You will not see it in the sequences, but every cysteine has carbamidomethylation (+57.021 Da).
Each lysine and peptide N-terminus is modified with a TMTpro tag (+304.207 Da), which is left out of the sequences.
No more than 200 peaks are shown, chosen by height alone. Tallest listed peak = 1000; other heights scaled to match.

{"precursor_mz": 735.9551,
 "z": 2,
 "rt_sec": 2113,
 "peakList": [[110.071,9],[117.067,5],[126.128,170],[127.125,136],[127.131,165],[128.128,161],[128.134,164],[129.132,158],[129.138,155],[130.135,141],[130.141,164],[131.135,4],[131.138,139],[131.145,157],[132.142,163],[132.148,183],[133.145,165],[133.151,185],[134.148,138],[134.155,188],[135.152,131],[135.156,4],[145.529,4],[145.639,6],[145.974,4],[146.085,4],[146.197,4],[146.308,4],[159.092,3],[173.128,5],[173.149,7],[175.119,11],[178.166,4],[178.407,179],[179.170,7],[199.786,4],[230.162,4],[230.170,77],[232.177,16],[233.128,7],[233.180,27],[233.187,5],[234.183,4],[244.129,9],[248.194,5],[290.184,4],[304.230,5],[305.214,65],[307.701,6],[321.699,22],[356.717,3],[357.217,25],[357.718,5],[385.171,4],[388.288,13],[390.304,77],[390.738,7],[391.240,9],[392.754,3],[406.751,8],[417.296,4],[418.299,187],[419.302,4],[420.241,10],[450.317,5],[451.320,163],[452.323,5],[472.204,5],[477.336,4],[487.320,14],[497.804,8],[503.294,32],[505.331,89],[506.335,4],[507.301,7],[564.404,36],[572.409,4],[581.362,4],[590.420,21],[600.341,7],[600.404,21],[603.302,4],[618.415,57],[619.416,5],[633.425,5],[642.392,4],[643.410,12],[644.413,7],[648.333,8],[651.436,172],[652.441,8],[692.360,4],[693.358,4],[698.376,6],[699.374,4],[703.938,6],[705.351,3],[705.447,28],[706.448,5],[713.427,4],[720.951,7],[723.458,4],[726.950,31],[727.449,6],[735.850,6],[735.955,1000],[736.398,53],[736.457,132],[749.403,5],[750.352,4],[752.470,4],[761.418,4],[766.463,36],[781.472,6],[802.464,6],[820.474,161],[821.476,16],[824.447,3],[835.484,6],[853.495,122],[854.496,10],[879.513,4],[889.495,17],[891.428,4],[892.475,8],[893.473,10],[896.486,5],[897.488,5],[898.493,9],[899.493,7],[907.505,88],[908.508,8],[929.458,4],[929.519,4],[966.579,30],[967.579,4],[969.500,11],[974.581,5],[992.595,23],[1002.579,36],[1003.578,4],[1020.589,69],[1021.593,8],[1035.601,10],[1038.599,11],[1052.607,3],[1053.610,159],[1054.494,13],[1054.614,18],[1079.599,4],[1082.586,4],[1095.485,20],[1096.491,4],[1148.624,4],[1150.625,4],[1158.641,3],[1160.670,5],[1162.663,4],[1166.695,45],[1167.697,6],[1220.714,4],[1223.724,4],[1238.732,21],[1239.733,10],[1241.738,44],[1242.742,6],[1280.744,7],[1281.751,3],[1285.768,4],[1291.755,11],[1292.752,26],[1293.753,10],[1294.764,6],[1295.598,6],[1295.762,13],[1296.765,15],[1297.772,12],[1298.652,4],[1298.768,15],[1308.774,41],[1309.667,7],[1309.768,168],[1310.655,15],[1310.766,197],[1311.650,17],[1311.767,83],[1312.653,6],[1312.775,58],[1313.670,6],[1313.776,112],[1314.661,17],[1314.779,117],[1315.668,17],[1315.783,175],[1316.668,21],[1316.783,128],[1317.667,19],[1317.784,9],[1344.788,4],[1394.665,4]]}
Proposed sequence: ISISDSIK (confidence 99%)
Chemical formula: C53[13C]14H117N11[15N]4O20 | Explained intensity: 71% | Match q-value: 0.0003 | Source protein: NEDD4-binding protein 2 (N4BP2, Q86UW6) | Protein's organism: Homo sapiens | Order taken from the database: none
Peak assignments: 126.128 = tag reporter, 127.125 = tag reporter, 127.131 = tag reporter, 128.128 = tag reporter, 128.134 = tag reporter, 129.132 = tag reporter, 129.138 = tag reporter, 130.135 = tag reporter, 130.141 = tag reporter, 131.135 = tag reporter, 131.138 = tag reporter, 131.145 = tag reporter, 132.142 = tag reporter, 132.148 = tag reporter, 133.145 = tag reporter, 133.151 = tag reporter, 134.148 = tag reporter, 134.155 = tag reporter, 135.152 = tag reporter, 135.156 = tag reporter, 305.214 = intact tag, 390.304 = a1, 418.299 = b1, 419.302 = b1 isotope, 451.320 = y1, 452.323 = y1 isotope, 477.336 = a2, 487.320 = b2-H2O, 505.331 = b2, 506.335 = b2 isotope, 564.404 = y2, 590.420 = a3, 600.404 = b3-H2O, 618.415 = b3, 619.416 = b3 isotope, 633.425 = y3-H2O, 651.436 = y3, 652.441 = y3 isotope, 705.447 = b4, 706.448 = b4 isotope, 726.950 = parent-H2O++, 727.449 = parent-H2O++ isotope, 735.955 = parent++, 736.457 = parent++ isotope, 766.463 = y4, 802.464 = b5-H2O, 820.474 = b5, 821.476 = b5 isotope, 835.484 = y5-H2O, 853.495 = y5, 854.496 = y5 isotope, 879.513 = a6, 889.495 = b6-H2O, 907.505 = b6, 908.508 = b6 isotope, 966.579 = y6, 967.579 = y6 isotope, 992.595 = a7, 1002.579 = b7-H2O, 1003.578 = b7-H2O isotope, 1020.589 = b7, 1021.593 = b7 isotope, 1035.601 = y7-H2O, 1053.610 = y7, 1054.614 = y7 isotope
Another precursor seems to contribute: IYWSDLSQR (2+), giving 175.119 = y1, 503.294 = y4, 581.362 = b2, 705.351 = y6, 891.428 = y7, 969.500 = b5, 1054.494 = y8, 1082.586 = b6

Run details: Origin (species): Homo sapiens. enzyme=trypsin. Instrument: Orbitrap Fusion Lumos; fragmentation: HCD.